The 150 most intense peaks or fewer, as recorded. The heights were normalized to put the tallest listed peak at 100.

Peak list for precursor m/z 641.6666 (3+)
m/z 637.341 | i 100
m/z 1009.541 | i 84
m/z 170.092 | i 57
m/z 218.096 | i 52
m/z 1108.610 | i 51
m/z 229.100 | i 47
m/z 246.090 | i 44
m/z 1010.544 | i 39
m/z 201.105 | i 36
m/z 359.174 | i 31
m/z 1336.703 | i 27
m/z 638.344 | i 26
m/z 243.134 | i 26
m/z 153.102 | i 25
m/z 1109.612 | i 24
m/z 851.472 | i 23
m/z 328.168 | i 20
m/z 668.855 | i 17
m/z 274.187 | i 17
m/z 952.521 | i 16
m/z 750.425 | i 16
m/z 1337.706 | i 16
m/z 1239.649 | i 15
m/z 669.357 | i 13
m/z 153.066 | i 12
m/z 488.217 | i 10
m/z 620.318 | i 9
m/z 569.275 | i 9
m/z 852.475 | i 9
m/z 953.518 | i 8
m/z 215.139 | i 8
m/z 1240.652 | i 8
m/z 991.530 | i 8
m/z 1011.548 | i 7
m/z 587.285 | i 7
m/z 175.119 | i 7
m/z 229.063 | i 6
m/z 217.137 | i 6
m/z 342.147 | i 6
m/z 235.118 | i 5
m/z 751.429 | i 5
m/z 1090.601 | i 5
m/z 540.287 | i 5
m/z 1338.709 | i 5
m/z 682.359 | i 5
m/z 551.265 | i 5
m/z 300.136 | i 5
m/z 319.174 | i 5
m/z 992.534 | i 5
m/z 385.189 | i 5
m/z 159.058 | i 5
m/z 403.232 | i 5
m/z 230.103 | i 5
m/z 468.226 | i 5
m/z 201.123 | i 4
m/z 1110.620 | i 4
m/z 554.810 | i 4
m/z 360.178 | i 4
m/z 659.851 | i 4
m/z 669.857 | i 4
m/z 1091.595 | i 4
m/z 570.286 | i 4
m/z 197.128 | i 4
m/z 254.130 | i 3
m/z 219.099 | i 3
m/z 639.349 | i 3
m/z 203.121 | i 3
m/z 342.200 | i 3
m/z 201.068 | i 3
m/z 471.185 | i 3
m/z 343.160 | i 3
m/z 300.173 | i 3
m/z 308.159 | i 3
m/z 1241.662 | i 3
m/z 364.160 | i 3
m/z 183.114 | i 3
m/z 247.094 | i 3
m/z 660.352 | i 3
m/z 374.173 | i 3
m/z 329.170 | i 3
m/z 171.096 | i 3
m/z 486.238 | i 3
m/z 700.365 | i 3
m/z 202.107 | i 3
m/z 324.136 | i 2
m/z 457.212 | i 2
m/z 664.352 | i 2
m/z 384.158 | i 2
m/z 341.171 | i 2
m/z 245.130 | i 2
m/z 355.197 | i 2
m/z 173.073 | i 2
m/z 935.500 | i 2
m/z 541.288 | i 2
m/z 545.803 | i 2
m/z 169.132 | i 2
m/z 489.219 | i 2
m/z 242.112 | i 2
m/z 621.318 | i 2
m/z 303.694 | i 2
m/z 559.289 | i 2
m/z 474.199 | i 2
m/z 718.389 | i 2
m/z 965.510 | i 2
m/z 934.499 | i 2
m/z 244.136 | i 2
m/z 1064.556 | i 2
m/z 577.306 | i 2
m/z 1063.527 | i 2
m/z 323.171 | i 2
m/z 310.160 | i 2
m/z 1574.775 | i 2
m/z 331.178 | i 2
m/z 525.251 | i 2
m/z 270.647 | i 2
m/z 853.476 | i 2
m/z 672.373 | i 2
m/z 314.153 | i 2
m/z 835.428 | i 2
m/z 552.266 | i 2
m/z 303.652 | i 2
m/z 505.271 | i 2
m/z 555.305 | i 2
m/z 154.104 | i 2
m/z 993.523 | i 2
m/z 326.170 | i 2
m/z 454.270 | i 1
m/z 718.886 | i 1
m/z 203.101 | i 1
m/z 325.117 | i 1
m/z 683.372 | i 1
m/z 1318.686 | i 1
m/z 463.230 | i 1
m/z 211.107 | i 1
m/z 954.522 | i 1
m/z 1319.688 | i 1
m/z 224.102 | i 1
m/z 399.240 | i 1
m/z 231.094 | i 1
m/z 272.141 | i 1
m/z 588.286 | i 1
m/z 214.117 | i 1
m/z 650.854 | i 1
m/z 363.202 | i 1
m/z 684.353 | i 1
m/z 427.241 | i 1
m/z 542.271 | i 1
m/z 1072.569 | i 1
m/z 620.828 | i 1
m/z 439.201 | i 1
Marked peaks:
175.119	y1+ +R
274.187	y2+ +V
403.232	y3+ +E
540.287	y4+ +H
270.647	y4++
637.341	y5+ +P
319.174	y5++
750.425	y6+ +I
851.472	y7+ +T
952.521	y8+ +T
1009.541	y9+ +G
505.271	y9++
1108.610	y10+ +V
554.810	y10++
1239.649	y11+ +M
1336.703	y12+ +P
668.855	y12++
718.389	y13++ +V
246.090	b2+ +NM
359.174	b3+ +I
488.217	b4+ +E
587.285	b5+ +V
935.500	y8-NH3+
991.530	y9-H2O+
1090.601	y10-H2O+
545.803	y10-H2O++
1318.686	y12-H2O+
659.851	y12-H2O++
229.063	b2-NH3+
342.147	b3-NH3+
569.275	b5-H2O+
218.096	a2+
331.178	a3+
559.289	a5+
169.132	int VP-CO
197.128	int VP
201.105	int PM-CO
203.101	int TT
215.139	int TI
217.137	int MI-CO
229.100	int PM
235.118	int PH
243.134	int IE
245.130	int MI
308.159	int EVP-H2O
326.170	int EVP
328.168	int VPM
342.200	int IEV
364.160	int PHE
374.173	int MIE
385.189	int PMVG
457.212	int EVPM
463.230	int PHEV
486.238	int PMVGT
202.107	int PM-CO 13C
219.099	a2+ 13C
230.103	int PM 13C
244.136	int IE 13C
247.094	b2+ 13C
329.170	int VPM 13C
360.178	b3+ 13C
489.219	b4+ 13C
541.288	y4+ 13C
588.286	b5+ 13C
638.344	y5+ 13C
639.349	y5+ 13C2
660.352	y12-H2O++ 13C
669.357	y12++ 13C
669.857	y12++ 13C2
718.886	y13++ 13C
751.429	y6+ 13C
852.475	y7+ 13C
853.476	y7+ 13C2
953.518	y8+ 13C
954.522	y8+ 13C2
992.534	y9-H2O+ 13C
1010.544	y9+ 13C
1011.548	y9+ 13C2
1091.595	y10-H2O+ 13C
1109.612	y10+ 13C
1110.620	y10+ 13C2
1240.652	y11+ 13C
1241.662	y11+ 13C2
1319.688	y12-H2O+ 13C
1337.706	y12+ 13C
1338.709	y12+ 13C2
Peptide call: NMIEVPMVGTTIPHEVR
Certainty: 99%
Molecular formula: C83H139N23O25S2 | Precursor error: +1.3 ppm | Intensity explained: 81% | Backbone bonds with an ion: 15 of 16 | Protein's organism: Streptococcus mutans

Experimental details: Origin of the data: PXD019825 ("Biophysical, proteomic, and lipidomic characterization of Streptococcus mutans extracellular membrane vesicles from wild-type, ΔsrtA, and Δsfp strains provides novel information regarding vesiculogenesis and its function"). Sample from Streptococcus mutans serotype C. Experimental condition: material: cytoplasmic membrane; medium: Terleckyj defined medium; genotype: wild type. Enzyme: trypsin. Spectra from Q Exactive HF.